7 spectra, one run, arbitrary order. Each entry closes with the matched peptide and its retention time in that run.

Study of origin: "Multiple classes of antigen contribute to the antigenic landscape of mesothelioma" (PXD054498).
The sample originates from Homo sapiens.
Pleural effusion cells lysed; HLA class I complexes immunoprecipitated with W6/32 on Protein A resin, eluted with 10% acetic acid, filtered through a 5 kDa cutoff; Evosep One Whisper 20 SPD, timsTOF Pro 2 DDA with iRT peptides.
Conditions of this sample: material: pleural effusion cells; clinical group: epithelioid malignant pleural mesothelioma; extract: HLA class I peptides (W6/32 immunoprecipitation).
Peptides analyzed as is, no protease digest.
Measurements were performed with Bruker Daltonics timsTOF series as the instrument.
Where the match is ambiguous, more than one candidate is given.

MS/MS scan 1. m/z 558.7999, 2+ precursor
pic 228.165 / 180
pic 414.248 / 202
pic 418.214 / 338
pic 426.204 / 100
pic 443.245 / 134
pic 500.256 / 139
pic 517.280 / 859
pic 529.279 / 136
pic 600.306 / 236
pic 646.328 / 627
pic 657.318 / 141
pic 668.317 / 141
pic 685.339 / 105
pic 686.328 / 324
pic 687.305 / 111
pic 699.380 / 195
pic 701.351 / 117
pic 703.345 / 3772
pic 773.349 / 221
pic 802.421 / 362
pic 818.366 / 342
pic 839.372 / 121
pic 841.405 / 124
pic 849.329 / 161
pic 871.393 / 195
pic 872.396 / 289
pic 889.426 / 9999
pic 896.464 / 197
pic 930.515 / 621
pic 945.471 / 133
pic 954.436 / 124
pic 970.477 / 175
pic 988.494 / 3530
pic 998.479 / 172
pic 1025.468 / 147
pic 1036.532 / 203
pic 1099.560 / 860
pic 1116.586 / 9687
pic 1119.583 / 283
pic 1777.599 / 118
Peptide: KVWGEVGRW [99%]
Explained peaks:
228.165 → b2
414.248 → b3
418.214 → y3
500.256 → y4-NH3
517.280 → y4
600.306 → b5
646.328 → y5
685.339 → y6-H2O
686.328 → y6-NH3
699.380 → b6
703.345 → y6
871.393 → y7-H2O
872.396 → y7-NH3
889.426 → y7
970.477 → y8-H2O
988.494 → y8
1116.586 → p
Recorded at 26.5 min

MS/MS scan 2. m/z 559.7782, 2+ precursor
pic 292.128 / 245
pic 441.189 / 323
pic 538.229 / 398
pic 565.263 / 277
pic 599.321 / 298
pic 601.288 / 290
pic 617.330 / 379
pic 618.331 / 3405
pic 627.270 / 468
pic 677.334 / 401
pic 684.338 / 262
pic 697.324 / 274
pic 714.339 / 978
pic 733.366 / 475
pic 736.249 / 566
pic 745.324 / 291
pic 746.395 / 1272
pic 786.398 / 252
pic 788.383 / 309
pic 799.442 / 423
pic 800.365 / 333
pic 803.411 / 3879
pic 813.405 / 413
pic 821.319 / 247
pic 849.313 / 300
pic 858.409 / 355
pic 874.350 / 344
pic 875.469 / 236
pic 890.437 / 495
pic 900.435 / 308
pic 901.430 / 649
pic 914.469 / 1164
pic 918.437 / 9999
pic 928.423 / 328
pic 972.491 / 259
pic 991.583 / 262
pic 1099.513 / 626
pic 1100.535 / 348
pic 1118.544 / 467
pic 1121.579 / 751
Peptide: SLDGQGRLSW [99%]
Explained peaks:
292.128 → y2
618.331 → y5
697.324 → b7-NH3
714.339 → b7
746.395 → y6
803.411 → y7
900.435 → y8-H2O
914.469 → b9
918.437 → y8
1118.544 → p
Recorded at 27.0 min

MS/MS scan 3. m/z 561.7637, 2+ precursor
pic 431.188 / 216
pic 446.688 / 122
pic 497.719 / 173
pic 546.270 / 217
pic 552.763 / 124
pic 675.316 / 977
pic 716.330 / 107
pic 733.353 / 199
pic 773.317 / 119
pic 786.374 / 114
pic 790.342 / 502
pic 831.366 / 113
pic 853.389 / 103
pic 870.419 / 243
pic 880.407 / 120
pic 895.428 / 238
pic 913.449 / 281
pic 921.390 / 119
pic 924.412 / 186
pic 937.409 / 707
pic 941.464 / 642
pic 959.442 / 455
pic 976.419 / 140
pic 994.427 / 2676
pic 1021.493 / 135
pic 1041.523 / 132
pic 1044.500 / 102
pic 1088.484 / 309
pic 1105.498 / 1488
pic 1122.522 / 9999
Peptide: KGFDERHAY [99%]
Explained peaks:
431.188 → b4-NH3
497.719 → y8(2+)
546.270 → y4
552.763 → p-H2O(2+)
675.316 → y5
716.330 → b6-NH3
733.353 → b6
773.317 → y6-NH3
790.342 → y6
853.389 → b7-NH3
870.419 → b7
913.449 → a8
924.412 → b8-NH3
937.409 → y7
941.464 → b8
976.419 → y8-H2O
994.427 → y8
1122.522 → p
Recorded at 7.4 min

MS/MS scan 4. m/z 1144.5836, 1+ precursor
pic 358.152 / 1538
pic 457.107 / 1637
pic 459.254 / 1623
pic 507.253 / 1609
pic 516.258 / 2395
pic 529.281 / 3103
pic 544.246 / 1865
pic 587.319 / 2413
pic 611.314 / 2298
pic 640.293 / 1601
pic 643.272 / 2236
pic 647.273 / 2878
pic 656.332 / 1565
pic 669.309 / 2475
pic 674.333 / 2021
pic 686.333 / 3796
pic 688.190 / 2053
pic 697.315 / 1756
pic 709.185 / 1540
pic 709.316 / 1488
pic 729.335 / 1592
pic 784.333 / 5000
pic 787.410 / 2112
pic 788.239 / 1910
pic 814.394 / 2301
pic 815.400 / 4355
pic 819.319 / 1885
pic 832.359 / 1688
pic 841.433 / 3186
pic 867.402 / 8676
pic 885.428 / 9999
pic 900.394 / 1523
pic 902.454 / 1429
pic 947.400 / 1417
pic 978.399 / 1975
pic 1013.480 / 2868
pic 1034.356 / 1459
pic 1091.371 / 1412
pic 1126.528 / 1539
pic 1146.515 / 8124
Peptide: IEDLSQQAQL [99%]
Explained peaks:
358.152 → b3
459.254 → y4
587.319 → y5
656.332 → y6-H2O
669.309 → b6-NH3
674.333 → y6
686.333 → b6
787.410 → y7
814.394 → b7
867.402 → b8-H2O
885.428 → b8
902.454 → y8
1013.480 → b9
Recorded at 25.2 min

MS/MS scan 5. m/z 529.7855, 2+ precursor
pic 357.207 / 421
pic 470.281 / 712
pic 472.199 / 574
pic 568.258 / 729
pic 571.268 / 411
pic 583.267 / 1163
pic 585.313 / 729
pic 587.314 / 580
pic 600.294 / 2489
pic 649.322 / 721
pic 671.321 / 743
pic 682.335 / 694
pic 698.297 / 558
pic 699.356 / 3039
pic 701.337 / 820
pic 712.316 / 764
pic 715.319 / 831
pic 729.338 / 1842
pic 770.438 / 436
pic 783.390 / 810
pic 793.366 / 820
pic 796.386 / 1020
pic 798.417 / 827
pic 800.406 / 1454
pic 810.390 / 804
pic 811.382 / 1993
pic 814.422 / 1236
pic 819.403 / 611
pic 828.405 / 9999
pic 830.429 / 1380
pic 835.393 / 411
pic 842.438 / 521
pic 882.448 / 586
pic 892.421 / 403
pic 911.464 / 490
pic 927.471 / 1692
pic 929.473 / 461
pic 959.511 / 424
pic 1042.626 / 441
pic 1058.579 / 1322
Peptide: VEKIDNEVL [99%]
Explained peaks:
357.207 → b3
470.281 → b4
472.199 → internal IDNE
571.268 → y5-H2O
585.313 → b5
682.335 → b6-NH3
699.356 → b6
800.406 → a7
810.390 → b7-H2O
811.382 → b7-NH3
828.405 → b7
830.429 → y7
927.471 → b8
959.511 → y8
Recorded at 20.9 min

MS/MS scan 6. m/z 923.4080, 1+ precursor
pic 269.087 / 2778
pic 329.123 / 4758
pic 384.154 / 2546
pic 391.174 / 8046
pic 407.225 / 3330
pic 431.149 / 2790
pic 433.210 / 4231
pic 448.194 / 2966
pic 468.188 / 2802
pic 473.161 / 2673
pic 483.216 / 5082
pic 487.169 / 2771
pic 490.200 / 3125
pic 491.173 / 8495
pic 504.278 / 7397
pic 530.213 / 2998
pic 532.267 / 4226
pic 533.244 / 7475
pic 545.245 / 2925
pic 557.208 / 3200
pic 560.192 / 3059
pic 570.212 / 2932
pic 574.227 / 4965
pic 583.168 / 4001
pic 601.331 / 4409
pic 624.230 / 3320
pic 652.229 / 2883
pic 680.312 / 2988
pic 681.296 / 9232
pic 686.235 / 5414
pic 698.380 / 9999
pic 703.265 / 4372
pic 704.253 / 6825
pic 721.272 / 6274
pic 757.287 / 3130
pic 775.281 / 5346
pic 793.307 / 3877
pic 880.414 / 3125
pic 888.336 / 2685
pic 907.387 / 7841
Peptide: NEFGEGSAL [99%]
Explained peaks:
391.174 → b3
431.149 → b4-NH3
448.194 → b4
533.244 → y6
560.192 → b5-NH3
680.312 → y7
703.265 → b7-H2O
704.253 → b7-NH3
721.272 → b7
775.281 → b8-NH3
Recorded at 23.8 min

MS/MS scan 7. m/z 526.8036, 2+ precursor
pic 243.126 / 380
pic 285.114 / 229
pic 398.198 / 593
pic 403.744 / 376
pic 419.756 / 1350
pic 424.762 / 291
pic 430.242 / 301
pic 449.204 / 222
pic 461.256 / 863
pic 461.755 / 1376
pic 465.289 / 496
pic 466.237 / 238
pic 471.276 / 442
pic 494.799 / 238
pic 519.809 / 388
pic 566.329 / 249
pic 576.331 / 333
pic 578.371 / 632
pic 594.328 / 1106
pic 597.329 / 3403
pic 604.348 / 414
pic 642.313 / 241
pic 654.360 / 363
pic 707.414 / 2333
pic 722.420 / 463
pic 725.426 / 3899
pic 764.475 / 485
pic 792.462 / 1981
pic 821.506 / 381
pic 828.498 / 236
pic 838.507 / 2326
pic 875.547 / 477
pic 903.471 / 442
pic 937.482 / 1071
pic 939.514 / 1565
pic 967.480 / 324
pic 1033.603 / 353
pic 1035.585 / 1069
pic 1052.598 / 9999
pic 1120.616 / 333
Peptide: DVLKKAHEL [99%]
Explained peaks:
398.198 → y3
419.756 → y7(2+)
461.256 → b8(2+)
465.289 → internal KKAH
466.237 → internal KAHE
597.329 → y5
707.414 → y6-H2O
725.426 → y6
764.475 → a7
792.462 → b7
838.507 → y7
1052.598 → p
Recorded at 12.9 min